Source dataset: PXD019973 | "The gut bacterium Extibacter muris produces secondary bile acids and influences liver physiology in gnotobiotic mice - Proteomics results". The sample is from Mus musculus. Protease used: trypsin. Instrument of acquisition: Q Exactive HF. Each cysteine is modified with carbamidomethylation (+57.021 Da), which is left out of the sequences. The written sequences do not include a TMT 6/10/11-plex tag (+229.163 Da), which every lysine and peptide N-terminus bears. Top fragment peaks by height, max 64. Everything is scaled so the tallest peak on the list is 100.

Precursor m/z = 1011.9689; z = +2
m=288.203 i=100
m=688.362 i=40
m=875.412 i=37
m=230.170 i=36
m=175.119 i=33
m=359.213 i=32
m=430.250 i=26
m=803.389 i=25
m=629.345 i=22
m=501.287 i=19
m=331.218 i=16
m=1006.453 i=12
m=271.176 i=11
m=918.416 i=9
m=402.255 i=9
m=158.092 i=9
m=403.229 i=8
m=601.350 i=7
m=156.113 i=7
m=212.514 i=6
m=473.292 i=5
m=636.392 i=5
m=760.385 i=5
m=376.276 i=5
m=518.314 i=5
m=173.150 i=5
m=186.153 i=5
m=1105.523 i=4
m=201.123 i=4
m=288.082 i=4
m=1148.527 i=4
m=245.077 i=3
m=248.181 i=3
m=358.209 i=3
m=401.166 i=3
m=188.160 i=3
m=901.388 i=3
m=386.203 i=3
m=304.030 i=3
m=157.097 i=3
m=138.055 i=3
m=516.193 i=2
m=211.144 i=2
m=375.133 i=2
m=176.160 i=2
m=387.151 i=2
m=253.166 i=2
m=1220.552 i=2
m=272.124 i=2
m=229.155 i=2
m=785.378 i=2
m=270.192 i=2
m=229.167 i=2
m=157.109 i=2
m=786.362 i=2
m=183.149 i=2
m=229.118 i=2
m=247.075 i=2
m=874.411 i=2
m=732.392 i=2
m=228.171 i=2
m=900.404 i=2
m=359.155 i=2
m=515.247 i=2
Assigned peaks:
int(GV): 157.097
y_1-H2O: 157.109
y_1-NH3: 158.092
y_1: 175.119
int(VE-CO): 201.123
int(VE): 229.118
tag ion: 230.170
int(ED): 245.077
int(MD): 247.075
y_2-H2O: 270.192
y_2-NH3: 271.176
int(DGV): 272.124
int(N[Deamidated]DG): 288.082
y_2: 288.203
a_1: 331.218
b_1: 359.213
int(QMD): 375.133
y_3-NH3: 386.203
int(VN[Deamidated]DG): 387.151
int(DGVE): 401.166
a_2: 402.255
y_3: 403.229
b_2: 430.250
a_3: 473.292
b_3: 501.287
y_4-NH3: 515.247
a_4: 601.350
b_4: 629.345
y_6: 688.362
a_5: 732.392
b_5: 760.385
y_7-H2O: 785.378
y_7-NH3: 786.362
y_7: 803.389
b_6: 875.412
y_8-H2O: 900.404
y_8-NH3: 901.388
y_8: 918.416
b_7: 1006.453
b_8: 1105.523
y_10: 1148.527
b_9: 1220.552
Rank 1: EAAQMDMVN[Deamidated]DGVEDLR
Estimated confidence: 99%
Mods: deamidation on N9
Elemental formula: C79[13C]4H136N21[15N]O32S2
Precursor error: -0.2 ppm
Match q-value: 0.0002
Protein match: Glutathione S-transferase P 1 (Gstp1, P19157)
Neutral mass: 2021.923 Da
Order taken from the database: G11-E13